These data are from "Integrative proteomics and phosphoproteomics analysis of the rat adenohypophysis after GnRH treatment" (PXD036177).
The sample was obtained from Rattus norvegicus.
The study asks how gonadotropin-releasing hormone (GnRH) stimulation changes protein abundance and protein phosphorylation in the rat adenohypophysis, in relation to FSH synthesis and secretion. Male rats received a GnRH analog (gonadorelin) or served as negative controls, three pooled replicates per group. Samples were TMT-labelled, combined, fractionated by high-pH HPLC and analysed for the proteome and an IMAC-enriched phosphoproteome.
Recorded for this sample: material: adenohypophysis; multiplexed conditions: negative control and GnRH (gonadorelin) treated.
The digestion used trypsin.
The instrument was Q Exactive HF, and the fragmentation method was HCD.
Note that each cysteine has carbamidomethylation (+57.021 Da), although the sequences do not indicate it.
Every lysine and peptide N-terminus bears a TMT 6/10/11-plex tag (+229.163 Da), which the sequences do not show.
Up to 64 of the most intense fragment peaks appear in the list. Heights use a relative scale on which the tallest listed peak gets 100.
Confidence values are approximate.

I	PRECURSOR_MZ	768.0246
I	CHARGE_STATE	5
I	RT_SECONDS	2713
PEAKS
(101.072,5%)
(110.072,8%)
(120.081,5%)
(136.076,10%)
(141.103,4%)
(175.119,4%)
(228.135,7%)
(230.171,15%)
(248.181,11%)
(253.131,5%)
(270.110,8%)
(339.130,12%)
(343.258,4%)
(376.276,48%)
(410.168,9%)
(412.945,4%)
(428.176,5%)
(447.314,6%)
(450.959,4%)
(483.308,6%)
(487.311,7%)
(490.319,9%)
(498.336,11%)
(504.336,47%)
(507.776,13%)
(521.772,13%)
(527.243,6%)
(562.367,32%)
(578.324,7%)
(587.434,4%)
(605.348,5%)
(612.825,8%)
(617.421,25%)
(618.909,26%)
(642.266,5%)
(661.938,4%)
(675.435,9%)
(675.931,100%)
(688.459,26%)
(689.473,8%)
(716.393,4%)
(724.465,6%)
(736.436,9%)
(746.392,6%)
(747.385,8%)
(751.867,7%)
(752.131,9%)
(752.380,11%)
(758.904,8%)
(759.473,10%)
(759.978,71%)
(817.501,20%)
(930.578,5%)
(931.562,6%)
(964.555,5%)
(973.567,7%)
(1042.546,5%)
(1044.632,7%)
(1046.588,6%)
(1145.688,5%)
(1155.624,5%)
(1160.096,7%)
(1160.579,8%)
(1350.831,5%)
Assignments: b8^2 (675.931), b10^2 (759.978), y1 (376.276), y2 (504.336), b6^2 (562.367), b7^2 (618.909), y4 (688.459), y3 (617.421), y5 (817.501), whole tag (230.171), b5^2 (498.336), PDG internal (270.110), y2-17 (487.311), b15^2 (973.567), y7 (1044.632), LN internal (228.135), b9^2 (724.465), y6 (930.578), b15-18^2 (964.555), immonium Q (101.072), y8 (1145.688), b1 (587.434)
Potential peptides:
1. KPTPIQLNPAPDGSAVNGTSSAETNLEALQK - very high
Cleavages seen: 16 of 30
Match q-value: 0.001
Source protein: Dual specificity mitogen-activated protein kinase kinase 1 (Map2k1, Q01986)
Neutral mass: 3835.087 Da